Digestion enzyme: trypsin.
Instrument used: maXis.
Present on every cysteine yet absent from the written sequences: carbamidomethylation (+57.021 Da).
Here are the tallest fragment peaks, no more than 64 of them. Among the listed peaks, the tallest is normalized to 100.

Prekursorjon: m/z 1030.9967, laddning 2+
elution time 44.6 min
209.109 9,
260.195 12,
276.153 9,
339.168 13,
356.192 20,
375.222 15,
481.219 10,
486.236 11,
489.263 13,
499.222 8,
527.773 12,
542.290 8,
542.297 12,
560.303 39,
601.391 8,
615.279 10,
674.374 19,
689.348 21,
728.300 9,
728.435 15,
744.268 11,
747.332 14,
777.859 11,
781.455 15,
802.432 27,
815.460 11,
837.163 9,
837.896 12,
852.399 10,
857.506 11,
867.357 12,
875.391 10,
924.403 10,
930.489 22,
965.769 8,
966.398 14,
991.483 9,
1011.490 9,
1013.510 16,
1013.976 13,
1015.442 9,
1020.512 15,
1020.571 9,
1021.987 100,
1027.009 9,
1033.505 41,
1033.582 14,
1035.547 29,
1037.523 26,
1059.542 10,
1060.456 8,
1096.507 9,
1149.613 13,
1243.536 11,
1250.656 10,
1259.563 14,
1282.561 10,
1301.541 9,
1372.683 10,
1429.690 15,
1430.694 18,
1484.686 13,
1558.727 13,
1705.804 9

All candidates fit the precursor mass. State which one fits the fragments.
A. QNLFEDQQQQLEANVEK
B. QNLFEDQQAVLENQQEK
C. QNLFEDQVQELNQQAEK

The peptide is QNLFEDQQQQLEANVEK (A). Tally of matched b and y ions: 14 for A, 7 for B and 7 for C.

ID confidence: confident, 99%
Fragment ions: 276.153 [y2+], 339.168 [b3-NH3+], 356.192 [b3+], 375.222 [y3+], 486.236 [b4-NH3+], 489.263 [y4+], 542.290 [y5-H2O+], 560.303 [y5+], 615.279 [b5-NH3+], 689.348 [y6+], 747.332 [b6+], 802.432 [y7+], 875.391 [b7+], 930.489 [y8+], 1021.987 [p-H2O++], 1259.563 [b10+], 1429.690 [y12+], 1430.694 [y12+ isotope], 1484.686 [b12-NH3+], 1558.727 [y13+], 1705.804 [y14+]